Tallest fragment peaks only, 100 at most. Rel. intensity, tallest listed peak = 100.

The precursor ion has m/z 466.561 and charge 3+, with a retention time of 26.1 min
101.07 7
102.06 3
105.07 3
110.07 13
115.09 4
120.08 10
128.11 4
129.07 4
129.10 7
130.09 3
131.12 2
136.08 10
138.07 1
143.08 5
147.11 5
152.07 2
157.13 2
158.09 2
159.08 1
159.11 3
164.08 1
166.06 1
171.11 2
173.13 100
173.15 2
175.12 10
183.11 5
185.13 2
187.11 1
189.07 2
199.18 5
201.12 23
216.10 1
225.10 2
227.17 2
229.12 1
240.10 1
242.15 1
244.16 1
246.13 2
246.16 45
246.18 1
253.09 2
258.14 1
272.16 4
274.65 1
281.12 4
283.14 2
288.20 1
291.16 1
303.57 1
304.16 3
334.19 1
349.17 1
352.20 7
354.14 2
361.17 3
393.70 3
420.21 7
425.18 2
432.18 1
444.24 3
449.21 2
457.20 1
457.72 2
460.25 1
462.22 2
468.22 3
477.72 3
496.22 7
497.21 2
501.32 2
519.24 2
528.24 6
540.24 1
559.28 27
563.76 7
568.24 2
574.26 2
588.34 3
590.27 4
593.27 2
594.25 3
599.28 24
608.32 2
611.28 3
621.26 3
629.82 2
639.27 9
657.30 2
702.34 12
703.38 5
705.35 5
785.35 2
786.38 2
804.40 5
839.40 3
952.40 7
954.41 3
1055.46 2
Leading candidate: SIAATDHE[+14.0157]PTDAR
Estimated confidence: highly likely, 90%
Modifications: methylation on E8; Formula: C57H92N18O23; Calculated monoisotopic mass: 1396.6583 Da; Explained intensity: 62%; Backbone bonds with an ion: 8 of 12; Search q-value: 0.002; Source protein: Glutamyl aminopeptidase (ENPEP, Q32LQ0); Observed mass: 1396.661 Da; Order taken from the database: S1-I2, D6-H7, P9-D11
Annotated peaks: 175.12: y1, 246.16: y2, 559.28: y5, 702.34: y6, 477.72: y8++, 1055.46: y9, 528.24: y9++, 563.76: y10++, 599.28: y11++, 201.12: b2, 272.16: b3, 444.24: b5, 839.40: b8, 420.21: b8++, 158.09: y1-NH3, 519.24: y9-H2O++, 590.27: y11-H2O++, 183.11: b2-H2O, 173.13: a2, 244.16: a3, 115.09: int. AA-CO, 143.08: int. AA, 157.13: int. IA-CO, 185.13: int. IA, 225.10: int. DH-CO, 253.09: int. DH, 281.12: int. HE[+14.0157], 354.14: int. TDH, 425.18: int. ATDH, 110.07: Imm-H

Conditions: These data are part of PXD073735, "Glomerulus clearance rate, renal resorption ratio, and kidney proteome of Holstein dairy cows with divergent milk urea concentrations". The sample was sourced from Bos taurus. Sample conditions: strain: German Holstein; material: kidney cortex and medulla; medium: total mixed ration, 15% crude protein. Digestion protease: trypsin. MS/MS acquired on Q Exactive HF.